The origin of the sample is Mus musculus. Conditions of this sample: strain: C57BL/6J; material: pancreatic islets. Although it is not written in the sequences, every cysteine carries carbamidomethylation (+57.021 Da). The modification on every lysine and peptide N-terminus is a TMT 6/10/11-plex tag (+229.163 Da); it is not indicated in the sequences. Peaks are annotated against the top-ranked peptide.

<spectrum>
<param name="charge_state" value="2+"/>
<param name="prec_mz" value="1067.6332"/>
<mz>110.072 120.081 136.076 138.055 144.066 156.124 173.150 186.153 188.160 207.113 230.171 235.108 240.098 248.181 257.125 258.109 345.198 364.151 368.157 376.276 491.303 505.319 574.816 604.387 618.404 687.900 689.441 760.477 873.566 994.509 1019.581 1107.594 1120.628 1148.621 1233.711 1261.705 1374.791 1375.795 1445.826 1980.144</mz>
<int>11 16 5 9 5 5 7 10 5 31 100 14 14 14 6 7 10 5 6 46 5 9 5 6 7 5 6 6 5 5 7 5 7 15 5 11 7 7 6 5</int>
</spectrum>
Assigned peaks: y1 +K = 376.276; y2 +E = 505.319; y3 +L = 618.404; y4 +A = 689.441; y5 +A = 760.477; y6 +L = 873.566; b1 +N(+0.98) = 345.198; b5 = 1019.581; b6 +E = 1148.621; b6²⁺ = 574.816; b7 +I = 1261.705; b8 +L = 1374.791; b8²⁺ = 687.900; b9 +A = 1445.826; a6 = 1120.628; a7 = 1233.711; intact tag = 230.171; b8 13C = 1375.795
Best hit: N(+0.98)STKEEILAALEK (confident, 99%)
Modifications: deamidation on N1
Formula: C86[13C]12H167N18[15N]3O30
Matched intensity: 57%
Bond coverage: 9 of 12
Protein match: Prosaposin (Psap, Q61207)
Order not shown by the fragments: S2-E5